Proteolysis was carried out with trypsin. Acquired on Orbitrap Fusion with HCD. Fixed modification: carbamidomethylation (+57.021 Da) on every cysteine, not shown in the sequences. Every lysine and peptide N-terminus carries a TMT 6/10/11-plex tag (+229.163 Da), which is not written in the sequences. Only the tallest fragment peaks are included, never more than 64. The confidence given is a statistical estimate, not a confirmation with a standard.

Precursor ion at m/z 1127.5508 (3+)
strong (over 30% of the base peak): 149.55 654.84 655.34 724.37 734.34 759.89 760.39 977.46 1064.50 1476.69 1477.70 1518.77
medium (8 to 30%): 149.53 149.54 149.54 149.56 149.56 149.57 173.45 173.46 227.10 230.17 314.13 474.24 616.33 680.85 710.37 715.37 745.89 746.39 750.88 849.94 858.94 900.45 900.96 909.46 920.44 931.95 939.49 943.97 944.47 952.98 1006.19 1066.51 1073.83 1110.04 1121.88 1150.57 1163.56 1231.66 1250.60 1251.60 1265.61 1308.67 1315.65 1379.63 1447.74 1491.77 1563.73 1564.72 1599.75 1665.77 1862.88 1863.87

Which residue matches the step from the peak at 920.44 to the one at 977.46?
The separation is 57.02, consistent with glycine (G) at residue mass 57.02.

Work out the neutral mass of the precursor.
Evaluating 3 × (m/z − 1.00728) gives 3379.631 Da.

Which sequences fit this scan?
1. EDKSPSEESAPTTSPESVSGSVPSSGSSGR, 99%

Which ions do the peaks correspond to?
734.34 y8 | 920.44 y10 +SV | 977.46 y11 +G | 1064.50 y12 +S | 1163.56 y13 +V | 1250.60 y14 +S | 1379.63 y15 +E | 1476.69 y16 +P | 1563.73 y17 +S | 1862.88 y20 +PTT | 931.95 y20++ | 474.24 b2 +ED | 1231.66 b7 | 616.33 b7++ | 680.85 b8++ +E | 1447.74 b9 +S | 724.37 b9++ | 1518.77 b10 +A | 759.89 b10++ | 858.94 b12++ +PT | 909.46 b13++ +T | 952.98 b14++ +S | 715.37 b9-H2O++ | 750.88 b10-H2O++ | 849.94 b12-H2O++ | 900.45 b13-H2O++ | 943.97 b14-H2O++ | 944.47 b14-NH3++ | 1150.57 b18-NH3++ | 1265.61 b21-H2O++ | 1315.65 b22-NH3++ | 1121.88 p-NH3+++ | 227.10 PE internal | 314.13 PSE internal | 230.17 cleaved tag | 760.39 b10++ isotope | 900.96 b13-H2O++ isotope | 1251.60 y14 isotope | 1477.70 y16 isotope | 1564.72 y17 isotope | 1863.87 y20 isotope

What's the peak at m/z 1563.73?
The peak at m/z 1563.73 belongs to y17, i.e. the last 17 residues (SPESVSGSVPSSGSSGR), charge 1+.

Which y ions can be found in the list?
y8, y10, y11, y12, y13, y14, y15, y16, y17 and y20.

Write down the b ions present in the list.
b2, b7, b8, b9, b10, b12, b13 and b14.

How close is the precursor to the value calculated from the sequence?
Theory gives m/z 1127.5496; the error is then +1.1 ppm.